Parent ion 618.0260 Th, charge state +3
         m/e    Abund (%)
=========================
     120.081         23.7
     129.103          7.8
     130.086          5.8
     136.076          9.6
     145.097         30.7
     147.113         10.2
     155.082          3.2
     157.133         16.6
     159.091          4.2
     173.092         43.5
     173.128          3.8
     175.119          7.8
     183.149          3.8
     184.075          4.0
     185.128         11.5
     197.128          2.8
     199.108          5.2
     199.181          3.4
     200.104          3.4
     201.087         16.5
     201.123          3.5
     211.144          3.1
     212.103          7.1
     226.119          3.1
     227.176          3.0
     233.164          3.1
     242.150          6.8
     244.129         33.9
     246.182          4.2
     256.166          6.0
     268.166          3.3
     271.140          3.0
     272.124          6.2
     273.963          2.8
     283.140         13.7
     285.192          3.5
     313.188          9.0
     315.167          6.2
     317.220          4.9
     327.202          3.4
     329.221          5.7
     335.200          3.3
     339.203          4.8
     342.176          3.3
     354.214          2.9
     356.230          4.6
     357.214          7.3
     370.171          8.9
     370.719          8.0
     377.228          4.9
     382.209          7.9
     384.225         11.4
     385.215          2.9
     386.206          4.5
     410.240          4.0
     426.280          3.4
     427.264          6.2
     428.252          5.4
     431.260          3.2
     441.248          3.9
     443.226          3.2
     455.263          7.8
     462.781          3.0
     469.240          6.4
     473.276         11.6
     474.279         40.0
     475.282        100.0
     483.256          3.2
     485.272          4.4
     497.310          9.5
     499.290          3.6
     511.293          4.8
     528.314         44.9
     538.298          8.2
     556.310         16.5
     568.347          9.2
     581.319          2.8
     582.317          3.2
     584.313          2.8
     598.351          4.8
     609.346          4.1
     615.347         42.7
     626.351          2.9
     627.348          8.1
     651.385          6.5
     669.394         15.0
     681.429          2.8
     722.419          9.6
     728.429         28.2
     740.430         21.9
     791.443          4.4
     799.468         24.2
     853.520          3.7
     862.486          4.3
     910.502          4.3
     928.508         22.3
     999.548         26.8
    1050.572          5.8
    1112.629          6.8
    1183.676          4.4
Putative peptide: TAAIAAALAIADALSPNAVK [0.90]
PTMs: none
Theoretical neutral mass: 1851.0466 Da
Precursor error: +5.2 ppm
Share of listed intensity explained: 37%
Backbone bonds with an ion: 13 of 19
Observed mass: 1851.056 Da
Assignments:
* 147.113 = y1
* 246.182 = y2
* 317.220 = y3
* 431.260 = y4
* 528.314 = y5
* 615.347 = y6
* 728.429 = y7
* 799.468 = y8
* 173.092 = b2
* 244.129 = b3
* 357.214 = b4
* 428.252 = b5
* 499.290 = b6
* 129.103 = y1-H2O
* 130.086 = y1-NH3
* 511.293 = y5-NH3
* 155.082 = b2-H2O
* 226.119 = b3-H2O
* 339.203 = b4-H2O
* 410.240 = b5-H2O
* 145.097 = a2
* 329.221 = a4
* 256.166 = int. AAI
* 283.140 = int. PNA
* 327.202 = int. AAIA
* 370.171 = int. SPNA
* 382.209 = int. PNAV

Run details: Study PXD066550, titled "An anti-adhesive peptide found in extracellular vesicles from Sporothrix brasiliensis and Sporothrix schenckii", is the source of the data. The specimen is from Sporothrix sp. The digesting enzyme was trypsin. Measured on Orbitrap Exploris 480 (HCD).